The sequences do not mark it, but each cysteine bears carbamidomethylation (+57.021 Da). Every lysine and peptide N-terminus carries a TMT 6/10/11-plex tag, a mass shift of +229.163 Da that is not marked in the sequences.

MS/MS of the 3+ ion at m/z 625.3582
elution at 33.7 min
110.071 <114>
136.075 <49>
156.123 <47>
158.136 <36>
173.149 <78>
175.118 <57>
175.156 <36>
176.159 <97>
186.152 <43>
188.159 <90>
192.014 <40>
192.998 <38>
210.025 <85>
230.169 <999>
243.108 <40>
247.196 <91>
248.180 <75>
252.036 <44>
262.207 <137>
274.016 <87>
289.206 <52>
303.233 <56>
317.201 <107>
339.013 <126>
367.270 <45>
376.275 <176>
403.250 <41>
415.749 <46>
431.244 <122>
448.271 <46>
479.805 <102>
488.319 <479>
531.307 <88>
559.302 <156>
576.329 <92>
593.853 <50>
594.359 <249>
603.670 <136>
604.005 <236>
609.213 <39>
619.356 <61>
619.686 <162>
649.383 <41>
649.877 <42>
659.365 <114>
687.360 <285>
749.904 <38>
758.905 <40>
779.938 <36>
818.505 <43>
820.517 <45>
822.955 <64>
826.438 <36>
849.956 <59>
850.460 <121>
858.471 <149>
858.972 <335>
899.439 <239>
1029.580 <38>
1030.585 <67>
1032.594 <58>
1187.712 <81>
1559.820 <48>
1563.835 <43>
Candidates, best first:
1. SNQQPDQNKK	almost certain, 99%
PTMs: only the fixed ones
Formula: C71[13C]12H139N20[15N]3O25
Backbone bonds with an ion: 7 of 9
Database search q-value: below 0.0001
Taxon: Mus musculus
Observed mass: 1873.053 Da
Order taken from the database: P5-D6, Q7-N8
What each peak is:
110.071 <114> "unassigned"
136.075 <49> "unassigned"
156.123 <47> "unassigned"
158.136 <36> "unassigned"
173.149 <78> "unassigned"
175.118 <57> "unassigned"
175.156 <36> "unassigned"
176.159 <97> "unassigned"
186.152 <43> "unassigned"
188.159 <90> "unassigned"
192.014 <40> "unassigned"
192.998 <38> "unassigned"
210.025 <85> "unassigned"
230.169 <999> "tag ion"
243.108 <40> "unassigned"
247.196 <91> "unassigned"
248.180 <75> "unassigned"
252.036 <44> "unassigned"
262.207 <137> "unassigned"
274.016 <87> "unassigned"
289.206 <52> "a1"
303.233 <56> "unassigned"
317.201 <107> "b1"
339.013 <126> "unassigned"
367.270 <45> "y2++"
376.275 <176> "y1"
403.250 <41> "a2"
415.749 <46> "unassigned"
431.244 <122> "b2"
448.271 <46> "unassigned"
479.805 <102> "y4-NH3++"
488.319 <479> "y4++"
531.307 <88> "a3"
559.302 <156> "b3"
576.329 <92> "unassigned"
593.853 <50> "unassigned"
594.359 <249> "y6++"
603.670 <136> "unassigned"
604.005 <236> "unassigned"
609.213 <39> "unassigned"
619.356 <61> "precursor-H2O+++"
619.686 <162> "precursor-NH3+++"
649.383 <41> "y7-H2O++"
649.877 <42> "y7-NH3++"
659.365 <114> "a4"
687.360 <285> "b4"
749.904 <38> "b9++"
758.905 <40> "unassigned"
779.938 <36> "unassigned"
818.505 <43> "unassigned"
820.517 <45> "unassigned"
822.955 <64> "unassigned"
826.438 <36> "unassigned"
849.956 <59> "unassigned"
850.460 <121> "unassigned"
858.471 <149> "unassigned"
858.972 <335> "unassigned"
899.439 <239> "b6"
1029.580 <38> "unassigned"
1030.585 <67> "unassigned"
1032.594 <58> "unassigned"
1187.712 <81> "y6"
1559.820 <48> "unassigned"
1563.835 <43> "unassigned"

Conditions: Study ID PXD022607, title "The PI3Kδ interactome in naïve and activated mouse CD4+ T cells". Taxonomy: Mus musculus. Sample conditions: material: CD4+ T cell blasts; extract: streptavidin affinity purification; mixed: p110δ-AviTag vs control pull-down, unstimulated vs TCR-stimulated. Digestion: trypsin. Peptides were fragmented with HCD and the spectra were recorded on Q Exactive Plus.